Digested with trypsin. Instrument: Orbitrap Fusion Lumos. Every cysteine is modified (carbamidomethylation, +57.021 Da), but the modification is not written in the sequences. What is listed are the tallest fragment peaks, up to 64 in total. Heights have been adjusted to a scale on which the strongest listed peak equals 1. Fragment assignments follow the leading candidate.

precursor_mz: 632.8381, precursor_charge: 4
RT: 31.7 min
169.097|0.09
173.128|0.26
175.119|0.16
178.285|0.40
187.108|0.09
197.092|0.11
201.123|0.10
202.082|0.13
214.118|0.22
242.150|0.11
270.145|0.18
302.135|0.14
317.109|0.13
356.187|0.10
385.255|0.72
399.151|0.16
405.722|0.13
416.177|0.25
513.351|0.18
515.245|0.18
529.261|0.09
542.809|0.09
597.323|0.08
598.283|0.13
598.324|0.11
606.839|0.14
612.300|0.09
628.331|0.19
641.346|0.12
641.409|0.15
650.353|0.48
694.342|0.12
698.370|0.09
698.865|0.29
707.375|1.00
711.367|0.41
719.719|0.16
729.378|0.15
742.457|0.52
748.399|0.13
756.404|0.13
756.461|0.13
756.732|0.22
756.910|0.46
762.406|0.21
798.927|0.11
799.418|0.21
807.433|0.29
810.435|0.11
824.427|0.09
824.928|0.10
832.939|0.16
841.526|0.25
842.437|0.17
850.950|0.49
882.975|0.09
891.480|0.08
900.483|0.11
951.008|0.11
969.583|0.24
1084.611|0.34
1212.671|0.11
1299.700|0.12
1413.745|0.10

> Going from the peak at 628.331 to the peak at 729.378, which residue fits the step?
Gap 101.047: threonine (T), residue mass 101.048.

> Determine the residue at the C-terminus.
Arginine, written R.

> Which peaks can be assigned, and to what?
175.119: y1 +R | 385.255: y3 +PL | 513.351: y4 +K | 641.409: y5 +Q | 742.457: y6 +T | 841.526: y7 +V | 969.583: y8 +Q | 1084.611: y9 +D | 542.809: y9++ | 1212.671: y10 +Q | 606.839: y10++ | 1299.700: y11 +S | 650.353: y11++ | 1413.745: y12 +N | 707.375: y12++ | 756.910: y13++ +V | 807.433: y14++ +T | 850.950: y15++ +S | 900.483: y16++ +V | 951.008: y17++ +T | 214.118: b2 +VN | 416.177: b4 +SD | 515.245: b5 +V | 628.331: b6 +L | 729.378: b7 +T | 598.324: y10-NH3++ | 641.346: y11-H2O++ | 698.370: y12-H2O++ | 698.865: y12-NH3++ | 748.399: y13-NH3++ | 798.927: y14-NH3++ | 842.437: y15-NH3++ | 891.480: y16-H2O++ | 197.092: b2-NH3 | 399.151: b4-NH3 | 711.367: b7-H2O | 169.097: int. VS-H2O | 173.128: int. TV-CO | 187.108: int. VS | 201.123: int. TV | 202.082: int. NS | 302.135: int. SDV | 317.109: int. NSD

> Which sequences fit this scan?
VNSDVLTVSTVNSQDQVTQKPLR
Certainty: almost certain

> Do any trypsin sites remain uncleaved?
Zero.

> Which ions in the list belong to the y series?
y1, y3, y4, y5, y6, y7, y8, y9, y10, y11, y12, y13, y14, y15, y16 and y17.